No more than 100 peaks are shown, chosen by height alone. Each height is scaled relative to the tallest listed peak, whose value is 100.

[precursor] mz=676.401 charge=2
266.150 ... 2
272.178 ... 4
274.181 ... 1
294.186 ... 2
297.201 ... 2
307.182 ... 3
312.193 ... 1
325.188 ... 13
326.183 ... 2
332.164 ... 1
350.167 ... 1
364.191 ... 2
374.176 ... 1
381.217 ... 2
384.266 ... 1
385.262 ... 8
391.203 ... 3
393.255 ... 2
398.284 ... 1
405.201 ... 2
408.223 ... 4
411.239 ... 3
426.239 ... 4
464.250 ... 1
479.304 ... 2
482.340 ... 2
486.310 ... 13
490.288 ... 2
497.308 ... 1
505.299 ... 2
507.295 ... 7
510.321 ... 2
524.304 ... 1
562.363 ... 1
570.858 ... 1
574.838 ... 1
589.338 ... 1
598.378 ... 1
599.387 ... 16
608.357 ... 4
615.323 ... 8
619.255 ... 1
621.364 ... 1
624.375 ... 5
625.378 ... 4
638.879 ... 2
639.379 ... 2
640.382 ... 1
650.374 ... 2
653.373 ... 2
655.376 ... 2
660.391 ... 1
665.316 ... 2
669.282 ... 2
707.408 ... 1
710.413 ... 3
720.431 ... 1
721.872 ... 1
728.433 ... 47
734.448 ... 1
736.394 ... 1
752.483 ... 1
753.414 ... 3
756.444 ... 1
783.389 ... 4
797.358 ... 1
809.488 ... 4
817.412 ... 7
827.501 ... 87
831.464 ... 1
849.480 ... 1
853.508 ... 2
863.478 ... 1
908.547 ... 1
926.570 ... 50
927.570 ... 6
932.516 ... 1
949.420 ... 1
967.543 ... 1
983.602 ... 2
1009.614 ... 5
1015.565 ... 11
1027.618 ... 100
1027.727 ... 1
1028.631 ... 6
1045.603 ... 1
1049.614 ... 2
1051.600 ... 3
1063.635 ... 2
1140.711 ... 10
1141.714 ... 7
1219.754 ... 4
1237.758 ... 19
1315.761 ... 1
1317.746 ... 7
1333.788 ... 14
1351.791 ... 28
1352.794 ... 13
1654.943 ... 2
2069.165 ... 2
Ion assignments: 272.178 is y2+ | 385.262 is y3+ | 486.310 is y4+ | 599.387 is y5+ | 728.433 is y6+ | 827.501 is y7+ | 926.570 is y8+ | 1027.618 is y9+ | 1140.711 is y10+ | 570.858 is y10++ | 1237.758 is y11+ | 325.188 is b3+ | 426.239 is b4+ | 624.375 is b6+ | 753.414 is b7+ | 967.543 is b9+ | 710.413 is y6-H2O+ | 809.488 is y7-H2O+ | 908.547 is y8-H2O+ | 1009.614 is y9-H2O+ | 505.299 is y9-H2O++ | 1219.754 is y11-H2O+ | 307.182 is b3-H2O+ | 408.223 is b4-H2O+ | 507.295 is b5-H2O+ | 736.394 is b7-NH3+ | 849.480 is b8-NH3+ | 1351.791 is prec+ | 312.193 is internal PIT | 927.570 is y8+ iso1 | 1141.714 is y10+ iso1 | 1352.794 is prec+ iso1
Interpretation: NPITVVELTIPR
Confidence: secure
Matched intensity: 75%
Backbone bonds with an ion: 10 of 11
Observed mass: 1350.787 Da

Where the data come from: Sample: Phytophthora nicotianae. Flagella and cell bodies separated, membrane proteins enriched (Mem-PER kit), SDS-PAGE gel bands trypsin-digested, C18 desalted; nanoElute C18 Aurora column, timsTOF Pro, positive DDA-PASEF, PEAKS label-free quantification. Sample conditions: material: zoospore flagella membrane fraction; time: zoospore stage; medium: V8 liquid medium, then 2% water agar for 7 days, zoospores released in water; extract: membrane-enriched (Mem-PER), SDS-PAGE gel band in-gel tryptic digest. Proteolytic enzyme: trypsin. Instrument for these spectra: timsTOF Pro.